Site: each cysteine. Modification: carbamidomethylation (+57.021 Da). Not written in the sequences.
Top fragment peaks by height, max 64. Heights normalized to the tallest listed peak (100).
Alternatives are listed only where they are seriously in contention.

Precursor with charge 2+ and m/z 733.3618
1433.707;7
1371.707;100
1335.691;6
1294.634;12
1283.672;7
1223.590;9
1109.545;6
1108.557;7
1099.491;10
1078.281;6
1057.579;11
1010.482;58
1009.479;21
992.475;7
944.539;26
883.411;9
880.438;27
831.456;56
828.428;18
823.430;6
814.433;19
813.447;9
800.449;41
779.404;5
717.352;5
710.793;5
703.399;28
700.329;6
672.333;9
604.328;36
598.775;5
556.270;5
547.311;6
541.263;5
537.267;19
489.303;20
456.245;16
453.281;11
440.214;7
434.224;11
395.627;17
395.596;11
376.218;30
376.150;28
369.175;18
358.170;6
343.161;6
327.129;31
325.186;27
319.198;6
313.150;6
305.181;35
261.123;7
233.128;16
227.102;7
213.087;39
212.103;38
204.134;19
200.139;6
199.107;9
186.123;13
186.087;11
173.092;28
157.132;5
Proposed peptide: TAANVEDAFIDTAK - 0.90
Precursor error: -0.4 ppm
Share of listed intensity explained: 11%
Bond coverage: 7 of 13
Protein: Putative rab-2,4,14 (G4VRU0)
Observed mass: 1464.709 Da
Order not fixed by the main ion series: T1-A2, A3-N4, D7-F9, T12-K14
Assigned peaks: 319.198: y3; 434.224: y4; 547.311: y5; 880.438: y8; 1009.479: y9; 1108.557: y10; 173.092: b2; 358.170: b4; 200.139: y2-H2O; 440.214: b5-NH3
Further peaks fit a co-eluting peptide: YPDPNIKPNDTIQVDIATGK (3+), giving 204.134: y2; 261.123: b2; 305.181: y3; 376.150: b3; 376.218: y4; 489.303: y5; 604.328: y6; 700.329: b6; 703.399: y7; 828.428: b7; 831.456: y8; 944.539: y9; 1371.707: y13

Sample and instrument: Source organism: Schistosoma mansoni. Recorded for this sample: material: esophageal fragment of adult worm; time: adult, 45 days after mouse infection. Enzymatic digestion was performed using trypsin. Source instrument: Q Exactive HF.